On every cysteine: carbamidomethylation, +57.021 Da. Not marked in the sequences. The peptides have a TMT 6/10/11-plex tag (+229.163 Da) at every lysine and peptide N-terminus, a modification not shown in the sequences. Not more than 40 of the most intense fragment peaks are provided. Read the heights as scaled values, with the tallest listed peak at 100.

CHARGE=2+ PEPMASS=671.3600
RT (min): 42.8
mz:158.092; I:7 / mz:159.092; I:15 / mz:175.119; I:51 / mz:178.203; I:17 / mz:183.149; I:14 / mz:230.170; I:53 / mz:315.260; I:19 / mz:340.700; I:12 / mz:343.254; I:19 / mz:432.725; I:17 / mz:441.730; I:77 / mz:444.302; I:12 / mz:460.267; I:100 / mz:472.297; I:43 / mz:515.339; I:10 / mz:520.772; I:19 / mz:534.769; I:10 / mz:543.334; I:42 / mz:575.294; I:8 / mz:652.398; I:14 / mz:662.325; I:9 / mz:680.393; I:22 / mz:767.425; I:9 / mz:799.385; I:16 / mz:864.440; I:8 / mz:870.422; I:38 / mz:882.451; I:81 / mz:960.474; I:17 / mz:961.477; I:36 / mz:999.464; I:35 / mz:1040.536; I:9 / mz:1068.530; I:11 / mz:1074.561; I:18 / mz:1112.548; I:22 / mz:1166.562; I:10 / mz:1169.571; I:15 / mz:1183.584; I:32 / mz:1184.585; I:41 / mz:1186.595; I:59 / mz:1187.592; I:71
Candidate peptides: {"LEAHSDWVR": 0.99}
Mods: only the fixed ones
Calculated monoisotopic mass: 1340.7040 Da
Matched intensity: 67%
Bond coverage: 8 of 8
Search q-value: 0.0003
Protein: Protein SEC13 homolog (Sec13, Q9D1M0)
Observed mass: 1340.705 Da
Order taken from the database: none
Assigned peaks: y_1-NH3 = 158.092, W immonium = 159.092, y_1 = 175.119, cleaved tag = 230.170, a_1 = 315.260, b_4(2+) = 340.700, b_1 = 343.254, b_6-H2O(2+) = 432.725, b_6(2+) = 441.730, a_2 = 444.302, y_3 = 460.267, b_2 = 472.297, a_3 = 515.339, b_7(2+) = 534.769, b_3 = 543.334, y_4 = 575.294, a_4 = 652.398, y_5 = 662.325, b_4 = 680.393, b_5 = 767.425, y_6 = 799.385, b_6-H2O = 864.440, y_7 = 870.422, b_6 = 882.451, y_8 = 999.464, a_7 = 1040.536, b_7 = 1068.530

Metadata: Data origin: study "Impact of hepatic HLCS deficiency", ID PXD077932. The biological source of the sample is Mus musculus. Sample conditions: run type: fraction series; material: liver; genotype: Hlcs floxed; time: 24 h fasted; tmt mix: eGFP-injected control and iCre-injected Hlcs liver knockout; fraction: 14. Peptides were produced with trypsin as the protease. Fragment spectra were generated by HCD and measured on Orbitrap Fusion Lumos.